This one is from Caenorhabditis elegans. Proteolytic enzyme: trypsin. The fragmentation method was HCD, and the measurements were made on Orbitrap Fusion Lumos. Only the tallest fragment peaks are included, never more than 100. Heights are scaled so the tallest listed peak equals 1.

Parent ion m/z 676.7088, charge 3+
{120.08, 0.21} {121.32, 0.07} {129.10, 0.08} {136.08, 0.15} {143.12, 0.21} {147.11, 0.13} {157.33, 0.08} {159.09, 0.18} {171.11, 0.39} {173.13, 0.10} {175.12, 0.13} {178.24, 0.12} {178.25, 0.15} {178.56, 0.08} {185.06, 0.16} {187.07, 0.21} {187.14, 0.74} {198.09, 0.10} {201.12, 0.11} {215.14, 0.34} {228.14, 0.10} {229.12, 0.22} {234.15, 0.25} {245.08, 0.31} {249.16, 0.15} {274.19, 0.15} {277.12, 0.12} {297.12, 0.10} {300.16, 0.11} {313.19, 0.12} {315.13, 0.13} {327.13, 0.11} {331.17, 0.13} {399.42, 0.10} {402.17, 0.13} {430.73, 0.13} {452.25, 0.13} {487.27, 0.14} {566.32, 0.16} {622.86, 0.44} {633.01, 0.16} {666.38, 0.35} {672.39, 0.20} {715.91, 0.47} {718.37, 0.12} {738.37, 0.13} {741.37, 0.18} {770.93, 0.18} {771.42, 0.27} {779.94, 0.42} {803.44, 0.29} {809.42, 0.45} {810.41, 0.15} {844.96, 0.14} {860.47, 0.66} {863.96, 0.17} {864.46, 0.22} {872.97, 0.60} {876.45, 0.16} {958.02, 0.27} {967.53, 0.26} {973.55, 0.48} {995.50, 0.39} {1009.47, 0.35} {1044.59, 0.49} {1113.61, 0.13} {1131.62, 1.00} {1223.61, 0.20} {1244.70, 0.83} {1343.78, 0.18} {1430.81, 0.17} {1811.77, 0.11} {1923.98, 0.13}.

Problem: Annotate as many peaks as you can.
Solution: 147.11 -> y1 +K, 234.15 -> y2 +S, 666.38 -> y6, 803.44 -> y7 +H, 860.47 -> y8 +G, 430.73 -> y8++, 973.55 -> y9 +L, 487.27 -> y9++, 1044.59 -> y10 +A, 1131.62 -> y11 +S, 566.32 -> y11++, 1244.70 -> y12 +L, 622.86 -> y12++, 1343.78 -> y13 +V, 672.39 -> y13++, 1430.81 -> y14 +S, 715.91 -> y14++, 779.94 -> y15++ +Q, 872.97 -> y17++ +GE, 958.02 -> y19++ +GL, 171.11 -> b2 +IG, 129.10 -> y1-H2O, 1113.61 -> y11-H2O, 770.93 -> y15-H2O++, 771.42 -> y15-NH3++, 863.96 -> y17-H2O++, 864.46 -> y17-NH3++, 452.25 -> b5-H2O, 967.53 -> b10-NH3, 143.12 -> a2, 173.13 -> internal LS-CO, 187.07 -> internal GE, 187.14 -> internal TL-CO, 201.12 -> internal LS, 215.14 -> internal TL, 228.14 -> internal GLG, 297.12 -> internal GEQ-H2O, 300.16 -> internal LGE, 315.13 -> internal GEQ, 120.08 -> F immonium

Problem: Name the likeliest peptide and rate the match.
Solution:
* IGLGEQSVLSALGHAFTLSK (prob. 99%)

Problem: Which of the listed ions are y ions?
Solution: y1, y2, y6, y7, y8, y9, y10, y11, y12, y13, y14, y15, y17 and y19.